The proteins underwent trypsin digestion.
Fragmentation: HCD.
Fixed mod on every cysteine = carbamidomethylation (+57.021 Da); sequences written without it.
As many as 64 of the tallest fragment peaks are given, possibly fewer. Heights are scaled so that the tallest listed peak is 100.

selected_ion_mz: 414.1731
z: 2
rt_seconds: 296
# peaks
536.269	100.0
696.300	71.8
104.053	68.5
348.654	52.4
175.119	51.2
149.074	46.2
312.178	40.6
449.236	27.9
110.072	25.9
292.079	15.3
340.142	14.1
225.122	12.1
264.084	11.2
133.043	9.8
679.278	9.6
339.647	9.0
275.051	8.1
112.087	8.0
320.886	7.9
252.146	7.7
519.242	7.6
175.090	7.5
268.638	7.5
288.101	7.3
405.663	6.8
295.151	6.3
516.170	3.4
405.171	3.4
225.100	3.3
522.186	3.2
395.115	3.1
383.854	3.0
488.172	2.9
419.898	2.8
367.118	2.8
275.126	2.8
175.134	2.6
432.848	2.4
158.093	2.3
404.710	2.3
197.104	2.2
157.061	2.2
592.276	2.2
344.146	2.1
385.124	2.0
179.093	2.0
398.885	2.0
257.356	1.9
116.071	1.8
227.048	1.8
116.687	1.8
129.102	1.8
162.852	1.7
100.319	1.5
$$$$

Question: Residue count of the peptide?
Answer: Length: 6 residues.

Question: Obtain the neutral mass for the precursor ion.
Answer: M = (m/z − 1.00728) × 2 = 826.332 Da.

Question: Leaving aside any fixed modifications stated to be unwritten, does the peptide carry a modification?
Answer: No, nothing to report.

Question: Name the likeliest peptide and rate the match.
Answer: {"MCSHHR": 0.99}

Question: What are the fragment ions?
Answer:
175.12,y1
312.18,y2
449.24,y3
536.27,y4
268.64,y4^2+
696.30,y5
348.65,y5^2+
292.08,b2
516.17,b4
158.09,y1-17
295.15,y2-17
519.24,y4-17
679.28,y5-17
339.65,y5-18^2+
340.14,y5-17^2+
264.08,a2
488.17,a4
405.17,precursor-18^2+
405.66,precursor-17^2+
197.10,SH-28 internal
225.10,SH internal
275.13,HH internal
522.19,CSHH internal
104.05,imm(M)
110.07,imm(H)
112.09,imm(R-17)
133.04,imm(C(cam))

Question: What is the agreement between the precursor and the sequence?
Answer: Error -1.2 ppm vs. calculated m/z 414.1736.

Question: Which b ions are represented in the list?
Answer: b2 and b4.

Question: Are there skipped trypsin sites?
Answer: It has none.